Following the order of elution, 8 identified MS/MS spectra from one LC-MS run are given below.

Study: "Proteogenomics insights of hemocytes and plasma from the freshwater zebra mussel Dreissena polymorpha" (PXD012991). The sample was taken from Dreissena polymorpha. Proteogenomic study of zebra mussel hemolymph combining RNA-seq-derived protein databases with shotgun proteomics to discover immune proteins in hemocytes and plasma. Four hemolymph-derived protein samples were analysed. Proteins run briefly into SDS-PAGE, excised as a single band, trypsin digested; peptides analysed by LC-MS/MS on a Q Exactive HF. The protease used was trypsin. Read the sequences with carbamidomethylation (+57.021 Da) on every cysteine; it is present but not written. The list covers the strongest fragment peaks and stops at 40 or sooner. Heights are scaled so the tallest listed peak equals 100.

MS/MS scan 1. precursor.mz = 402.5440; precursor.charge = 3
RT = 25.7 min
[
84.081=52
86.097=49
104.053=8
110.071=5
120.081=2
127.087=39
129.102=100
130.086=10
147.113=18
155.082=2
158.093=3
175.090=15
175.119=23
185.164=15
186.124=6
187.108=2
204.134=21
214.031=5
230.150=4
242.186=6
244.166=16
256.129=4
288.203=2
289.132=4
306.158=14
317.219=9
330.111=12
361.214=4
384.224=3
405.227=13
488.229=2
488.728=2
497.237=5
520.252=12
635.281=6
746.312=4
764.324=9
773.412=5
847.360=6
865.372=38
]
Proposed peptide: VIKTEDDVMR, 99%
Modifications: none; Calculated monoisotopic mass: 1204.6122 Da; Error: -1.7 ppm; Observed mass: 1204.610 Da; Order not shown by the fragments: V1-I2
Assigned peaks: 84.081 imm. K-NH3; 86.097 imm. L/I; 104.053 imm. M; 158.093 y1-NH3+; 175.119 y1+; 185.164 a2+; 289.132 y2-NH3+; 306.158 y2+; 405.227 y3+; 488.229 y8-H2O++; 488.728 y8-NH3++; 497.237 y8++; 520.252 y4+; 635.281 y5+; 746.312 y6-H2O+; 764.324 y6+; 847.360 y7-H2O+; 865.372 y7+

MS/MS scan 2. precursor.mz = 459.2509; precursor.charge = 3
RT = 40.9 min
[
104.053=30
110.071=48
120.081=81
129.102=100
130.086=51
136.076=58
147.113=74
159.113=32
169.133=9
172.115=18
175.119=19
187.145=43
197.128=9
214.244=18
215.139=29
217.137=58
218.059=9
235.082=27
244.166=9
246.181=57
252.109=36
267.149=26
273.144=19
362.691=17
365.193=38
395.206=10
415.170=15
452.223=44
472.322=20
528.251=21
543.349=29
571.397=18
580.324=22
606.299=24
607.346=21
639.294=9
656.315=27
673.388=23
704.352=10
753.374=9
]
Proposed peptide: LNHYQVM(+15.99)TILK, 98%
Modifications: oxidation on M7; Calculated monoisotopic mass: 1374.7330 Da; Error: -1.5 ppm; Observed mass: 1374.731 Da; Order not shown by the fragments: L1-H3, V6-T8
Assigned peaks: 104.053 imm. M; 110.071 imm. H; 129.102 y1-H2O+; 130.086 y1-NH3+; 136.076 imm. Y; 147.113 y1+; 187.145 y3++; 365.193 b3+; 415.170 NHY internal; 528.251 b4+; 639.294 b5-NH3+; 656.315 b5+

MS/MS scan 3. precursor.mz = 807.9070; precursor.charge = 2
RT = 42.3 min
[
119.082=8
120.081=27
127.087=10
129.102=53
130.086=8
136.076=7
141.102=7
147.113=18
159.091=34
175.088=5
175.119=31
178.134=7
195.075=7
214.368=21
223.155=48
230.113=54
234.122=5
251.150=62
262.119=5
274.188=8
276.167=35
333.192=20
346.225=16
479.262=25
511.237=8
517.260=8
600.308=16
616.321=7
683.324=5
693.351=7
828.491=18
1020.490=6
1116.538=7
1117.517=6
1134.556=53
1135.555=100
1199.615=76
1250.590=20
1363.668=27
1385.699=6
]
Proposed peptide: TQWPNCPSIKEVR, 90%
Modifications: only the fixed ones; Calculated monoisotopic mass: 1613.7984 Da; Error: +0.6 ppm; Observed mass: 1613.799 Da; Order not shown by the fragments: T1-Q2, P4-C6, P7-E11
Assigned peaks: 159.091 imm. W; 175.119 y1+; 230.113 b2+; 274.188 y2+; 600.308 y10++; 693.351 y11++; 828.491 y7+; 1199.615 y10+; 1385.699 y11+

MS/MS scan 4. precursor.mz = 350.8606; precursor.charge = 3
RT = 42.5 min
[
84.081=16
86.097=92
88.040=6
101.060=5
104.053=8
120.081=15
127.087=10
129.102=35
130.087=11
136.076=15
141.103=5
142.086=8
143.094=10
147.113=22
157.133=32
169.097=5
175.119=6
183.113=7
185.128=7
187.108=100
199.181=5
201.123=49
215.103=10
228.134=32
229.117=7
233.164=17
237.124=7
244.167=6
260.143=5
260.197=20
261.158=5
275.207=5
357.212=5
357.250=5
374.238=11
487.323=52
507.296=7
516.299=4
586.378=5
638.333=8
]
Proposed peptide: ALDLMTMKK, 99%
Modifications: none; Calculated monoisotopic mass: 1049.5613 Da; Error: -1.3 ppm; Observed mass: 1049.560 Da; Order not shown by the fragments: A1-L2, D3-L4, T6-M7
Assigned peaks: 84.081 imm. K-NH3; 86.097 imm. L/I; 88.040 imm. D; 104.053 imm. M; 129.102 y1-H2O+; 130.087 y1-NH3+; 147.113 y1+; 157.133 a2+; 185.128 b2+; 275.207 y2+; 507.296 y4+; 638.333 y5+

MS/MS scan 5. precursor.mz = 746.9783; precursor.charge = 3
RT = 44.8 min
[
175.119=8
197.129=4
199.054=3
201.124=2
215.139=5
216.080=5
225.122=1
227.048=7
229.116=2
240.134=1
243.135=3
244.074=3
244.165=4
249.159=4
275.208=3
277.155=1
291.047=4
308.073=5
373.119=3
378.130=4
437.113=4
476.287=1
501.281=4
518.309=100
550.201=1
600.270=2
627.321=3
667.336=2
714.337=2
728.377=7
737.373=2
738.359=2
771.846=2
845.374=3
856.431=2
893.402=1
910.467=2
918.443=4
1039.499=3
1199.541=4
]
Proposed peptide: CM(+15.99)ELFDDICEDKDNYKK, 90%
Modifications: oxidation on M2; Calculated monoisotopic mass: 2237.9279 Da; Error: -6.6 ppm; Observed mass: 2237.913 Da; Order not shown by the fragments: C1-M2, D7-I8, D11-K12, D13-Y15
Assigned peaks: 244.074 b2-CH4SO+; 275.208 y2+; 308.073 b2+; 373.119 b3-CH4SO+; 437.113 b3+; 550.201 b4+; 600.270 y9++; 667.336 y5+; 714.337 y11++; 771.846 y12++; 845.374 y13++; 893.402 y14-NH3++; 910.467 y7+; 1039.499 y8+; 1199.541 y9+

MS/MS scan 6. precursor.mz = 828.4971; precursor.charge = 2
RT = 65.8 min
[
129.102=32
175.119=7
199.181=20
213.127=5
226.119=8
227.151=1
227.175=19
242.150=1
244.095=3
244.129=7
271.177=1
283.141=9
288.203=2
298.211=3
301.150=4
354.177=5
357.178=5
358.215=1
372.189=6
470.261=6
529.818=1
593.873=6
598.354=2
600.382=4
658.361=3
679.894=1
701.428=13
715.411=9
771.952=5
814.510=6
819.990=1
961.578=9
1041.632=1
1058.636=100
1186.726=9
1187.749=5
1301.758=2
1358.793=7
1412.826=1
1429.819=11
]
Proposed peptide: ILAGDKPFITAQILR, 99%
Modifications: none; Calculated monoisotopic mass: 1654.9770 Da; Error: +1.6 ppm; Observed mass: 1654.980 Da; Order not shown by the fragments: A11-I13
Assigned peaks: 175.119 y1+; 199.181 a2+; 227.175 b2+; 242.150 QI internal; 244.095 AGD internal; 244.129 DK internal; 271.177 y2-NH3+; 288.203 y2+; 298.211 b3+; 301.150 GDK internal; 357.178 LAGD internal; 358.215 PFI internal; 372.189 AGDK internal; 470.261 b5+; 529.818 y9++; 593.873 y10++; 598.354 b6+; 600.382 y5+; 679.894 y12++; 701.428 y6+; 715.411 y13++; 771.952 y14++; 814.510 y7+; 819.990 precursor-NH3++; 961.578 y8+; 1058.636 y9+; 1186.726 y10+; 1301.758 y11+; 1358.793 y12+; 1429.819 y13+

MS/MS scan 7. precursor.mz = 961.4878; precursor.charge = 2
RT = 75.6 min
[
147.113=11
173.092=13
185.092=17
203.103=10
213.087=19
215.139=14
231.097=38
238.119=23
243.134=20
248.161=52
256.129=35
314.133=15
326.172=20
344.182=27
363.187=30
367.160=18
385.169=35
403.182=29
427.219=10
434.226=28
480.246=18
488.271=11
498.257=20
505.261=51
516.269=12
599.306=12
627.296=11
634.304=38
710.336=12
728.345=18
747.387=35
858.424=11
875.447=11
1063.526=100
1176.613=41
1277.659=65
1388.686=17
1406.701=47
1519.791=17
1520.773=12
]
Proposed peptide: ATTELETLTSQLEAADTK, 99%
Modifications: none; Calculated monoisotopic mass: 1920.9528 Da; Error: +4.3 ppm; Observed mass: 1920.961 Da; Order not shown by the fragments: A1-T2, T3-E4, T9-S10
Assigned peaks: 147.113 y1+; 173.092 b2+; 185.092 TT-H2O internal; 203.103 TT internal; 213.087 TE-H2O internal; 215.139 TL internal; 231.097 TE internal; 243.134 EL internal; 248.161 y2+; 256.129 b3-H2O+; 326.172 TEL-H2O internal; 344.182 TEL internal; 363.187 y3+; 385.169 b4-H2O+; 403.182 b4+; 434.226 y4+; 488.271 a5+; 498.257 b5-H2O+; 505.261 y5+; 516.269 b5+; 627.296 b6-H2O+; 634.304 y6+; 728.345 b7-H2O+; 747.387 y7+; 858.424 y8-NH3+; 875.447 y8+; 1063.526 y10+; 1176.613 y11+; 1277.659 y12+; 1388.686 y13-H2O+; 1406.701 y13+; 1519.791 y14+

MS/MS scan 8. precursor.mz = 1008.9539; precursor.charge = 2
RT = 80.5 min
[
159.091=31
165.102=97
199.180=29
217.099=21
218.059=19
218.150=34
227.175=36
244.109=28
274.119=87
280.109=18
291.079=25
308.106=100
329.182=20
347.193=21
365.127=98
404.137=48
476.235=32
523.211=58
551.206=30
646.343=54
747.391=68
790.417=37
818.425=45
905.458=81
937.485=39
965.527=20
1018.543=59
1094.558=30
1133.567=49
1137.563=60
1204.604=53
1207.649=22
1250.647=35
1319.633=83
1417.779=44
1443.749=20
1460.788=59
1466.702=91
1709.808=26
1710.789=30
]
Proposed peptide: FCGWFDADLSATGLEEAK, 99%
Modifications: only the fixed ones; Calculated monoisotopic mass: 2015.8935 Da; Error: -0.1 ppm; Observed mass: 2015.893 Da; Order not shown by the fragments: F1-C2, G13-L14, A17-K18
Assigned peaks: 159.091 imm. W; 218.059 CG internal; 218.150 y2+; 244.109 GW internal; 280.109 a2+; 308.106 b2+; 329.182 y3-H2O+; 347.193 y3+; 365.127 b3+; 404.137 CGW internal; 476.235 y4+; 523.211 a4+; 551.206 b4+; 646.343 y6+; 747.391 y7+; 818.425 y8+; 905.458 y9+; 1018.543 y10+; 1133.567 y11+; 1204.604 y12+; 1319.633 y13+; 1466.702 y14+; 1709.808 y16+